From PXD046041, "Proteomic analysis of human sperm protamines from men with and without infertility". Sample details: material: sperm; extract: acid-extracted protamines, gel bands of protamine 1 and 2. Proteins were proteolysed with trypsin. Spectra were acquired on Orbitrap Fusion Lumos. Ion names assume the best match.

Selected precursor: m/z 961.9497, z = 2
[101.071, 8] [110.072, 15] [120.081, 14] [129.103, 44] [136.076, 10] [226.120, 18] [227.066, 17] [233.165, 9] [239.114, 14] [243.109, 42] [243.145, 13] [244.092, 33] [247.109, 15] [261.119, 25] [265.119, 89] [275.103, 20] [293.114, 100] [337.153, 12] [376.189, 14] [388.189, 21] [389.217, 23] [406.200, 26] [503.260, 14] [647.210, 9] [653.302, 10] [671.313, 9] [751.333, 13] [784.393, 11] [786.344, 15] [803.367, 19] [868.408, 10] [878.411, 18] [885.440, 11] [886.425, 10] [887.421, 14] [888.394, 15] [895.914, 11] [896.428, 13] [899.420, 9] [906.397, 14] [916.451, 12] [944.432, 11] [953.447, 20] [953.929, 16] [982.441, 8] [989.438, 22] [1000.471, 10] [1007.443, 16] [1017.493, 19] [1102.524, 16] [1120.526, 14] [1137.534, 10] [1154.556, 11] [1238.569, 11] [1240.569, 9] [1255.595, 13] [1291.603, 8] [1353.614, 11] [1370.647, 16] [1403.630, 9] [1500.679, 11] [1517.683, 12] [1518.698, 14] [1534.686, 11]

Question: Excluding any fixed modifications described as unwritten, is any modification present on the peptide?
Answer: Nope.

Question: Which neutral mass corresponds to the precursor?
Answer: Evaluating 2 × (m/z − 1.00728) gives 1921.885 Da.

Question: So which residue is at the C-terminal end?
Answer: Asparagine, symbol N.

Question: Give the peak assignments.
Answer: {"imm(Q)": 101.07, "imm(H)": 110.07, "imm(F)": 120.08, "imm(Y)": 136.08, "internal-TH": 239.11, "y2-H2O": 243.11, "internal-NK": 243.15, "y2-NH3": 244.09, "y2": 261.12, "a2": 265.12, "b2-H2O": 275.10, "b2": 293.11, "internal-LFD": 376.19, "b3-H2O": 388.19, "y3": 389.22, "b3": 406.20, "y4": 503.26, "b6-H2O": 751.33, "y7-NH3": 786.34, "y7": 803.37, "a7": 878.41, "b15-NH3^2": 887.42, "b7-H2O": 888.39, "b15^2": 895.91, "y8-NH3": 899.42, "b7": 906.40, "y8": 916.45, "p-NH3^2": 953.45, "b8-H2O": 989.44, "y9-NH3": 1000.47, "b8": 1007.44, "y9": 1017.49, "b9-H2O": 1102.52, "b9": 1120.53, "y10-NH3": 1137.53, "y10": 1154.56, "y11-NH3": 1238.57, "y11": 1255.60, "b11": 1291.60, "y12-NH3": 1353.61, "y12": 1370.65, "b12-NH3": 1403.63, "y13-NH3": 1500.68, "y13": 1517.68, "y13 iso1": 1518.70, "b13": 1534.69}

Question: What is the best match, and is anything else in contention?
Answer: EYLFDTHTLGNENKQN
Certainty: 99%
Competing matches: none

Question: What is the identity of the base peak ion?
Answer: m/z 293.114 is labelled b2, which refers to the first 2 residues (EY), charge 1+.

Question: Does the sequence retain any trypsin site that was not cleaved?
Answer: n = 1; after K14.